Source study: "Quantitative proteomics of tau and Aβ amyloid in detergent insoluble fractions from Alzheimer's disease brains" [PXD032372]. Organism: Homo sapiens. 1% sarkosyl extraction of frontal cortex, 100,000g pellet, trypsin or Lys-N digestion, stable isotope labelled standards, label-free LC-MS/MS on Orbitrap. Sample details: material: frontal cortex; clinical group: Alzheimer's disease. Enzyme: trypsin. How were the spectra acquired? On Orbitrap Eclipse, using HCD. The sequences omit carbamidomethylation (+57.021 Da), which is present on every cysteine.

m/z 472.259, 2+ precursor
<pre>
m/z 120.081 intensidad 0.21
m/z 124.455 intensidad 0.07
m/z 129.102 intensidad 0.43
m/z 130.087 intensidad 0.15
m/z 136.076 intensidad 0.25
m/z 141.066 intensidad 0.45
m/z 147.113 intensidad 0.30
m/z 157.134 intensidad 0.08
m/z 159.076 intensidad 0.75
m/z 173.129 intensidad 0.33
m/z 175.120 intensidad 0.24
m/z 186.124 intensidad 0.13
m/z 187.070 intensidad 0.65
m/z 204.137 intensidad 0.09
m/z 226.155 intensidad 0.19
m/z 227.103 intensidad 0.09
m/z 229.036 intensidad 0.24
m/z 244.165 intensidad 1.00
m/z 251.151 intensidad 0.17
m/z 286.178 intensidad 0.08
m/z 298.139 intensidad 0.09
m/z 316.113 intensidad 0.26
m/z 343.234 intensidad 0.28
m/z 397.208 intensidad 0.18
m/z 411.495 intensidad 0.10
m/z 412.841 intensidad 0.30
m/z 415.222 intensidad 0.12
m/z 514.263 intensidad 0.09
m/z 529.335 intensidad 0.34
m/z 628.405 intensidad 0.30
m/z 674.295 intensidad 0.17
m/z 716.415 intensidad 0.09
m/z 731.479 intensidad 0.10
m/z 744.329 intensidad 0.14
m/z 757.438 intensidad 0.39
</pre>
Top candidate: GEEVSVVPK 99%
Modifications: none
Chemical formula: C41H70N10O15
Calculated mass: 942.5022 Da
Matched intensity: 59%
Backbone bonds with an ion: 6 of 8
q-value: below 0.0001
Protein: Zinc finger FYVE domain-containing protein 1 (ZFYVE1, Q9HBF4)
Organism: Homo sapiens
Precursor neutral mass: 942.503 Da
Order not shown by the fragments: G1-E2, S5-V6
Fragment assignments: y1-H2O = 129.102, y1-NH3 = 130.087, y1 = 147.113, a2 = 159.076, b2 = 187.070, y2-H2O = 226.155, y2 = 244.165, internal VSV = 286.178, b3 = 316.113, y3 = 343.234, internal EVSV = 415.222, y5 = 529.335, y6 = 628.405, y7 = 757.438